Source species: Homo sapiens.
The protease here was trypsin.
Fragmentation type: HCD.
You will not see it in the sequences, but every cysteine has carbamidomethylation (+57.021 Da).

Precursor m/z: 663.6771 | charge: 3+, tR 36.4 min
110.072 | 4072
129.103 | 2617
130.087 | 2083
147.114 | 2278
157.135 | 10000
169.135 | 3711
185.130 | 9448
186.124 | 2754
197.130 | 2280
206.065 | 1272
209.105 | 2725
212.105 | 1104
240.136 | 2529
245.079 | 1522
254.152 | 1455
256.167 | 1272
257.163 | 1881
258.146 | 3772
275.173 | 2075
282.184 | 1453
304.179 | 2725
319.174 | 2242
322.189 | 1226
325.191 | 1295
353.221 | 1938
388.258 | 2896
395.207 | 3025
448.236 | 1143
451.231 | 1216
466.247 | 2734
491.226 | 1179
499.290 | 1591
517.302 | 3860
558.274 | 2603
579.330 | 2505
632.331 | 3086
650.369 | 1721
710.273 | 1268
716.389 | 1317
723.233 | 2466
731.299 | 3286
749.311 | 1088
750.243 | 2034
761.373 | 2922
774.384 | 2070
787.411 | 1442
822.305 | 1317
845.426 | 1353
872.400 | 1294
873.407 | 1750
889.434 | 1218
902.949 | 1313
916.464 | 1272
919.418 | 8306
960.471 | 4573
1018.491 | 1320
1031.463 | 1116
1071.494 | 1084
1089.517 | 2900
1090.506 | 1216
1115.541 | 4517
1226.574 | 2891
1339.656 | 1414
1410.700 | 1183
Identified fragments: 110.072 = H immonium, 129.103 = y1-H2O, 130.087 = y1-NH3, 147.114 = y1, 157.135 = a2, 185.130 = b2, 209.105 = HA internal, 245.079 = ED internal, 256.167 = b3, 257.163 = y2-H2O, 258.146 = y2-NH3, 275.173 = y2, 322.189 = HAL internal, 325.191 = b4-H2O, 388.258 = y3, 395.207 = ASVH internal, 451.231 = ALHQ[Deamidated] internal, 499.290 = y4-H2O, 517.302 = y4, 579.330 = b6, 632.331 = y5, 650.369 = b7, 761.373 = y6, 774.384 = y13²⁺, 872.400 = y7-NH3, 889.434 = y7, 902.949 = y16²⁺, 960.471 = y8, 1071.494 = y9-H2O, 1089.517 = y9, 1226.574 = y10, 1339.656 = y11, 1410.700 = y12
Sequence: LAASVHALHQ[Deamidated]AQEDELQK (99%)
Molecular formula: C85H137N25O30
Calculated monoisotopic mass: 1987.9963 Da
Error: +6.6 ppm
Intensity explained: 57%
Backbone bonds with an ion: 15 of 17
Species: Homo sapiens
Measured neutral mass: 1988.009 Da
Residues whose order the peaks leave open: L1-A2, S4-V5